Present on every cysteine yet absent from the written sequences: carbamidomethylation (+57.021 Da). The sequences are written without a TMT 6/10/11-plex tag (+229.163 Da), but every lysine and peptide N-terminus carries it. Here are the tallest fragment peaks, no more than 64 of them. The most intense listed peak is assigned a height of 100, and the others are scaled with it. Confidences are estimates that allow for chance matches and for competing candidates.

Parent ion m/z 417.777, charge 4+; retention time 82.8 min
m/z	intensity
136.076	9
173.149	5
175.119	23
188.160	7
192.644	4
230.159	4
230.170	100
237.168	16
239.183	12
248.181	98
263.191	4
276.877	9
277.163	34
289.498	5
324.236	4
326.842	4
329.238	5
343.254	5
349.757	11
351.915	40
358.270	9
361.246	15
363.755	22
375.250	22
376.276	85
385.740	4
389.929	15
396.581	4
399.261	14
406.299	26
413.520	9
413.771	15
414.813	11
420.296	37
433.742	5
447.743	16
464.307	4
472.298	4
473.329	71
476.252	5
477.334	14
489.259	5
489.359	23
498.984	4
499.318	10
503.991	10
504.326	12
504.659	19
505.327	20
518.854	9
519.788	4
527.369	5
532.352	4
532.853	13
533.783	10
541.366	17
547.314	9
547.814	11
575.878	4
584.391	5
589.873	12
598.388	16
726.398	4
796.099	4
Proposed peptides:
#1 RKLPQNPK (strong)
PTMs: only the fixed ones | Calculated monoisotopic mass: 1667.0815 Da | Bond coverage: 4 of 7 | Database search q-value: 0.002 | Species: Homo sapiens
Ion assignments:
* 230.170 = tag ion
* 237.168 = y2²⁺
* 361.246 = b5³⁺
* 363.755 = b2-NH3²⁺
* 376.276 = y1
* 399.261 = b6³⁺
* 413.520 = prec-NH3⁴⁺
* 413.771 = prec-NH3⁴⁺ iso1
* 420.296 = b3-NH3²⁺
* 473.329 = y2
* 477.334 = b4²⁺
* 532.853 = b5-NH3²⁺
* 541.366 = b5²⁺
* 589.873 = b6-NH3²⁺
* 598.388 = b6²⁺

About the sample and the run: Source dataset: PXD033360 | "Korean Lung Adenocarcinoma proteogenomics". The material is from Homo sapiens. Experimental condition: material: lung tissue; clinical group: never-smoker lung adenocarcinoma without EGFR or ALK alteration; extract: tryptic peptides, high-pH reversed-phase fraction, global proteome; fraction: 23. The digesting enzyme was trypsin. The fragmentation method was HCD, and the measurements were made on Q Exactive.